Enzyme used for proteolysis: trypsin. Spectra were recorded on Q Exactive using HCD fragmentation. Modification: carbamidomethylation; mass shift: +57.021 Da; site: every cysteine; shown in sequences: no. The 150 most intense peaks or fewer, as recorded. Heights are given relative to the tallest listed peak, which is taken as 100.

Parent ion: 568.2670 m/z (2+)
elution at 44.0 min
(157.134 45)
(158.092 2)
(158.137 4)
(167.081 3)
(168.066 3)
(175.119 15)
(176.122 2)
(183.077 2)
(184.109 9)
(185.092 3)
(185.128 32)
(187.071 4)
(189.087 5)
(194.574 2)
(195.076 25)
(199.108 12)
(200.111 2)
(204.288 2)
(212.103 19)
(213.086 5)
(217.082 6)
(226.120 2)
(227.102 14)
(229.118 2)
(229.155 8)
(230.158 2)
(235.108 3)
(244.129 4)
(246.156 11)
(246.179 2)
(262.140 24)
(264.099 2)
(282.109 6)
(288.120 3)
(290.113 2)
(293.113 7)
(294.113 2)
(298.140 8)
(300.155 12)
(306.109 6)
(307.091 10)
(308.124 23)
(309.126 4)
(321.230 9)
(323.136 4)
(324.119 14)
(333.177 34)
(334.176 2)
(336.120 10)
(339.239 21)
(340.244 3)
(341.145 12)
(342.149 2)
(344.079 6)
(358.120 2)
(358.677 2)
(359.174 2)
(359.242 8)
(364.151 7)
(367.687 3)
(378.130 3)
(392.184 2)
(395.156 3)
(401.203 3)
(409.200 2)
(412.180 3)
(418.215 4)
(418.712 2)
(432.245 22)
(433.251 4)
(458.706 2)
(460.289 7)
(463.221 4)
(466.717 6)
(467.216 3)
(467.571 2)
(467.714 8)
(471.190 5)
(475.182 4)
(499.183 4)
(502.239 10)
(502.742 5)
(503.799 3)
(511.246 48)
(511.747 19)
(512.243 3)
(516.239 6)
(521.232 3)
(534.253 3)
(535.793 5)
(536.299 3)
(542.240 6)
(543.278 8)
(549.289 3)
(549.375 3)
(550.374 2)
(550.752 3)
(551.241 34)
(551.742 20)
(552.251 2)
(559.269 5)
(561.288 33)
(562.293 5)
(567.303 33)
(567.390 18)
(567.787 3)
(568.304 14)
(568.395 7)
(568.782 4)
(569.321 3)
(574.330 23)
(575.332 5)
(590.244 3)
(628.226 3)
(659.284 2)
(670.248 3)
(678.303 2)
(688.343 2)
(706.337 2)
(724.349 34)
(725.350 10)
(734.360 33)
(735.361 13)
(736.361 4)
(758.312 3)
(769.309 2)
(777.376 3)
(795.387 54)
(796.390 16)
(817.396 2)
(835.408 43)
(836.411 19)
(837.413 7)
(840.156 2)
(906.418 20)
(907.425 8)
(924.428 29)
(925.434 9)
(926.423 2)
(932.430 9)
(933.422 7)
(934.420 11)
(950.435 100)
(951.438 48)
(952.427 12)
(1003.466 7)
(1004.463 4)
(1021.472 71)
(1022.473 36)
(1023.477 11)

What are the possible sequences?
NPEAYEVADK [99%]

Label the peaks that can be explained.
a2 184.109, int AD 187.071, b2-NH3 195.076, int PE-CO 199.108, int PE-CO 13C 200.111, b2 212.103, int PE 227.102, int EV 229.118, int AY 235.108, y2-H2O 244.129, y2 262.140, int YE 293.113, int PEA 298.140, int EVA 300.155, b3-H2O 323.136, b3-NH3 324.119, y3 333.177, y3 13C 334.176, b3 341.145, b3 13C 342.149, int EAY 364.151, int YEV 392.184, b4-NH3 395.156, b4 412.180, y4 432.245, y4 13C 433.251, int AYEV 463.221, y9-H2O++ 502.239, y9-H2O++ 13C 502.742, y9++ 511.246, y9++ 13C 511.747, y5-H2O 543.278, y5 561.288, y5 13C 562.293, int PEAYE 590.244, y6-H2O 706.337, y6 724.349, y6 13C 725.350, y7-H2O 777.376, y7 795.387, y7 13C 796.390, y8-H2O 906.418, y8-H2O 13C 907.425, y8 924.428, y8 13C 925.434, y9-H2O 1003.466, y9-H2O 13C 1004.463

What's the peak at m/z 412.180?
Ion b4 is the peak at m/z 412.180: the first 4 residues (NPEA), charge 1+.

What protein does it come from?
Aspartate--tRNA(Asp/Asn) ligase (aspS, O67589), residues 62 to 71.

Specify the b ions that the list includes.
b2, b3 and b4.